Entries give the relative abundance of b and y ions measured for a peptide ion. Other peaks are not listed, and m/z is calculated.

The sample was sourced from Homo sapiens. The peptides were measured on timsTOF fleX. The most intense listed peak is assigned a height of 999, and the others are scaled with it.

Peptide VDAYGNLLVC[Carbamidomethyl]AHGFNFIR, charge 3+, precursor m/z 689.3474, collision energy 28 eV
	Mz 449.203 Int 628 b4
	Mz 561.269 Int 733 y9(2+)
	Mz 667.345 Int 571 y11(2+)
	Mz 696.383 Int 733 y5
	Mz 723.887 Int 809 y12(2+)
	Mz 780.909 Int 980 y13(2+)
	Mz 809.420 Int 999 y14(2+)
	Mz 890.951 Int 695 y15(2+)
	Mz 926.470 Int 599 y16(2+)
	Mz 983.983 Int 809 y17(2+)
	Mz 1220.599 Int 86 y10

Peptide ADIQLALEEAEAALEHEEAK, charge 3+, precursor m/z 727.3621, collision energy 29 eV
	Mz 300.155 Int 317 b3
	Mz 428.214 Int 282 b4
	Mz 476.235 Int 125 y4
	Mz 499.251 Int 240 y9(2+)
	Mz 541.298 Int 508 b5
	Mz 599.291 Int 201 y11(2+)
	Mz 612.335 Int 269 b6
	Mz 613.294 Int 130 y5
	Mz 663.812 Int 152 y12(2+)
	Mz 725.419 Int 103 b7
	Mz 728.334 Int 234 y13(2+)
	Mz 742.337 Int 109 y6
	Mz 784.876 Int 446 y14(2+)
	Mz 820.394 Int 660 y15(2+)
	Mz 854.462 Int 66 b8
	Mz 855.421 Int 140 y7
	Mz 876.936 Int 614 y16(2+)
	Mz 926.458 Int 162 y8
	Mz 940.965 Int 999 y17(2+)
	Mz 981.968 Int 206 b18(2+)
	Mz 983.504 Int 93 b9
	Mz 997.495 Int 132 y9
	Mz 997.508 Int 220 y18(2+)
	Mz 1055.021 Int 107 y19(2+)
	Mz 1126.537 Int 107 y10
	Mz 1183.584 Int 88 b11
	Mz 1197.575 Int 97 y11
	Mz 1326.617 Int 39 y12
	Mz 1455.660 Int 212 y13

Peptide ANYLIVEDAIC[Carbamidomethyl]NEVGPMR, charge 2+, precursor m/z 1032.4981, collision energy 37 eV
	Mz 460.234 Int 790 y4
	Mz 575.319 Int 660 b5
	Mz 803.430 Int 854 b7
	Mz 962.418 Int 967 y8
	Mz 1075.502 Int 145 y9
	Mz 1261.566 Int 596 y11
	Mz 1262.609 Int 790 b11
	Mz 1489.677 Int 999 y13

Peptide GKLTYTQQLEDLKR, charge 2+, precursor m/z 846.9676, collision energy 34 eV
	Mz 299.208 Int 379 b3
	Mz 563.319 Int 357 b5
	Mz 660.367 Int 379 y5
	Mz 792.425 Int 262 b7
	Mz 901.510 Int 387 y7
	Mz 1029.569 Int 379 y8
	Mz 1033.568 Int 999 b9
	Mz 1130.616 Int 146 y9

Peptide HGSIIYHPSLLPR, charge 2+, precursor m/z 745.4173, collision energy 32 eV
	Mz 272.172 Int 999 y2
	Mz 395.204 Int 443 b4
	Mz 508.288 Int 669 b5
	Mz 671.351 Int 739 b6
	Mz 682.425 Int 782 y6
	Mz 808.410 Int 808 b7
	Mz 819.484 Int 643 y7
	Mz 982.547 Int 625 y8
	Mz 1095.631 Int 504 y9
	Mz 1105.579 Int 217 b10
	Mz 1295.747 Int 495 y11
	Mz 1352.769 Int 434 y12

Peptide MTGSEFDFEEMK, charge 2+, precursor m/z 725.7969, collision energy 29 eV
	Mz 377.149 Int 616 b4
	Mz 506.192 Int 476 b5
	Mz 536.238 Int 999 y4
	Mz 653.260 Int 710 b6
	Mz 683.307 Int 411 y5
	Mz 768.287 Int 187 b7
	Mz 798.334 Int 411 y6
	Mz 945.402 Int 345 y7
	Mz 1044.398 Int 598 b9
	Mz 1074.445 Int 373 y8
	Mz 1161.477 Int 467 y9
	Mz 1173.440 Int 261 b10
	Mz 1218.498 Int 383 y10
	Mz 1319.546 Int 514 y11

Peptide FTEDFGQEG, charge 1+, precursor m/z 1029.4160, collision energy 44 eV
	Mz 333.140 Int 411 y3
	Mz 378.166 Int 342 b3
	Mz 390.162 Int 291 y4
	Mz 493.193 Int 405 b4
	Mz 537.230 Int 554 y5
	Mz 640.261 Int 999 b5
	Mz 652.257 Int 537 y6
	Mz 697.283 Int 371 b6
	Mz 781.300 Int 171 y7
	Mz 825.341 Int 714 b7
	Mz 882.348 Int 274 y8
	Mz 954.384 Int 342 b8

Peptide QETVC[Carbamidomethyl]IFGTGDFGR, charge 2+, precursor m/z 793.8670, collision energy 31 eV
	Mz 359.156 Int 152 b3
	Mz 379.209 Int 225 y3
	Mz 458.225 Int 376 b4
	Mz 494.236 Int 185 y4
	Mz 551.257 Int 690 y5
	Mz 618.255 Int 471 b5
	Mz 652.305 Int 477 y6
	Mz 709.326 Int 999 y7
	Mz 731.339 Int 415 b6
	Mz 856.395 Int 634 y8
	Mz 878.408 Int 309 b7
	Mz 935.429 Int 365 b8
	Mz 969.479 Int 365 y9
	Mz 1093.498 Int 314 b10
	Mz 1129.510 Int 309 y10
	Mz 1228.578 Int 281 y11
	Mz 1329.626 Int 79 y12

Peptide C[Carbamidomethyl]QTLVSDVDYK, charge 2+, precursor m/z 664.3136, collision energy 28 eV
	Mz 289.096 Int 819 b2
	Mz 310.176 Int 287 y2
	Mz 390.144 Int 761 b3
	Mz 503.228 Int 581 b4
	Mz 602.297 Int 672 b5
	Mz 639.298 Int 90 y5
	Mz 726.330 Int 614 y6
	Mz 804.356 Int 426 b7
	Mz 825.399 Int 999 y7
	Mz 903.424 Int 467 b8
	Mz 938.483 Int 369 y8
	Mz 1018.451 Int 180 b9
	Mz 1039.531 Int 410 y9

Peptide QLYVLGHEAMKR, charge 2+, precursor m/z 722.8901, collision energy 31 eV
	Mz 405.213 Int 999 b3
	Mz 505.292 Int 278 y4
	Mz 634.334 Int 703 y5
	Mz 828.414 Int 851 y7
	Mz 941.499 Int 962 y8
	Mz 1040.567 Int 370 y9
	Mz 1203.630 Int 166 y10

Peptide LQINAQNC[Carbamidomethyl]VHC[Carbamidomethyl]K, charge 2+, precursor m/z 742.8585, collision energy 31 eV
	Mz 242.150 Int 444 b2
	Mz 307.143 Int 999 y2
	Mz 355.234 Int 843 b3
	Mz 444.202 Int 799 y3
	Mz 540.314 Int 877 b5
	Mz 543.271 Int 766 y4
	Mz 668.373 Int 699 b6
	Mz 703.301 Int 366 y5
	Mz 817.344 Int 710 y6
	Mz 942.446 Int 455 b8
	Mz 945.403 Int 455 y7
	Mz 1016.440 Int 777 y8
	Mz 1041.515 Int 611 b9
	Mz 1130.483 Int 455 y9
	Mz 1178.573 Int 266 b10
	Mz 1243.567 Int 522 y10